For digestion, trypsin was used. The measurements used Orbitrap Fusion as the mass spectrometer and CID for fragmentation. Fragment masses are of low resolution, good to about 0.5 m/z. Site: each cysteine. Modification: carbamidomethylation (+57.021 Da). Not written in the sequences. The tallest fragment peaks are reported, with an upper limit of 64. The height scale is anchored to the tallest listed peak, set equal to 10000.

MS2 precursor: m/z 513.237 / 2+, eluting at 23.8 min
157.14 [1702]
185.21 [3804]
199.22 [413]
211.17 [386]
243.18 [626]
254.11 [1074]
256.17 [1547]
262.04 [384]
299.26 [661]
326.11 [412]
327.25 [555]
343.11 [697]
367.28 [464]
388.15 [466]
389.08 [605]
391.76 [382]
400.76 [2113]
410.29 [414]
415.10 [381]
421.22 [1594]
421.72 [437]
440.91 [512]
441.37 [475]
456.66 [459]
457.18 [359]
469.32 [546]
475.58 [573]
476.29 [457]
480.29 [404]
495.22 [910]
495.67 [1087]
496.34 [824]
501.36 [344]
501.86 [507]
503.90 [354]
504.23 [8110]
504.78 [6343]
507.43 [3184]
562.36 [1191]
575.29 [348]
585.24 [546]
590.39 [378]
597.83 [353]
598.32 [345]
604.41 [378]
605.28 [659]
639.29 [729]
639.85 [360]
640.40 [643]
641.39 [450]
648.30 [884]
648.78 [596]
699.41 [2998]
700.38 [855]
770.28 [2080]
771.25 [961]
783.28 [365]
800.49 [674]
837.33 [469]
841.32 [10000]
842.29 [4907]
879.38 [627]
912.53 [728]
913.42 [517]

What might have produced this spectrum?
LAAANCYDK
P(correct): 99%

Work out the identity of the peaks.
a2+ = 157.14, b2+ = 185.21, b3+ = 256.17, y2+ = 262.04, b4+ = 327.25, y7++ = 421.22, b5+ = 441.37, p-H2O++ = 504.23, y4+ = 585.24, y5+ = 699.41, y5+ M+1 = 700.38, y6+ = 770.28, y6+ M+1 = 771.25, y7+ = 841.32, y7+ M+1 = 842.29, b8+ = 879.38, y8+ = 912.53, y8+ M+1 = 913.42

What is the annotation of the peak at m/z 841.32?
Identity of m/z 841.32: y7+ - the last 7 residues (AANCYDK), charge 1+.